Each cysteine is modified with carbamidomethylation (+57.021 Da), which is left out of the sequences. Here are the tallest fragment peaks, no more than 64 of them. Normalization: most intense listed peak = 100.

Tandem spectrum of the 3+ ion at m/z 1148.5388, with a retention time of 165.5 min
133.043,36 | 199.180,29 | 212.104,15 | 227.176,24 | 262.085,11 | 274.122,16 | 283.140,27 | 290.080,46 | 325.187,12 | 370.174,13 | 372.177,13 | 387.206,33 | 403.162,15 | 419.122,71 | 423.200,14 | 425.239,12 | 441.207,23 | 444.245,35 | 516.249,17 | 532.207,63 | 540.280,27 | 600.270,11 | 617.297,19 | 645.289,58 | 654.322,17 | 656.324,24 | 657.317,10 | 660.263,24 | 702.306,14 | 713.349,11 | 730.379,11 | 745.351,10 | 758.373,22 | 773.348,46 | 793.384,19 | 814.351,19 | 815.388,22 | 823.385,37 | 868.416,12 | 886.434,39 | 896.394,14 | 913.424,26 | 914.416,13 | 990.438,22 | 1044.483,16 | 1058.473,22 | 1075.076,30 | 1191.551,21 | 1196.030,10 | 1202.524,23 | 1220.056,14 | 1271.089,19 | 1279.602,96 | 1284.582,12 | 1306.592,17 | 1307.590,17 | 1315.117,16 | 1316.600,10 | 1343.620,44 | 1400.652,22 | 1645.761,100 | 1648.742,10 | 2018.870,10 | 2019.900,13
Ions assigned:
y4 444.245
y6 +PD 656.324
y7 +H 793.384
y10 +GGH 1044.483
y11 +F 1191.551
y12 +D 1306.592
y15 +PLE 1645.761
y15++ 823.385
y24++ 1279.602
y25++ +A 1315.117
y26++ +G 1343.620
b2 +IL 227.176
b3 +C 387.206
b4 +E 516.249
b5 +E 645.289
b6 +L 758.373
b7 +G 815.388
b8 +A 886.434
y8-NH3 913.424
y24-NH3++ 1271.089
b8-H2O 868.416
a2 199.180
a5 617.297
a6 730.379
PN internal 212.104
CE-CO internal 262.085
LC internal 274.122
PAN internal 283.140
CE internal 290.080
PNL internal 325.187
PANS internal 370.174
EEL internal 372.177
LCE internal 403.162
CEE internal 419.122
PANSA internal 441.207
LCEE internal 532.207
PANSAV internal 540.280
C(cam) immonium 133.043
y12 isotope 1307.590
Candidate: ILCEELGAPANSAVNCVPLEDFGGHHPDPNLT, 90%
Mods: only the fixed ones; Formula: C148H227N41O50S2; Calculated monoisotopic mass: 3442.5922 Da; Source protein: Phosphoglucomutase-1 (PGM1, P36871); Residues: 236-267; Organism: Homo sapiens; Neutral mass: 3442.595 Da

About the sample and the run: The sample material stems from Homo sapiens. Conditions of this sample: method: Q Exactive, LC-MS/MS. Fragmentation type: HCD.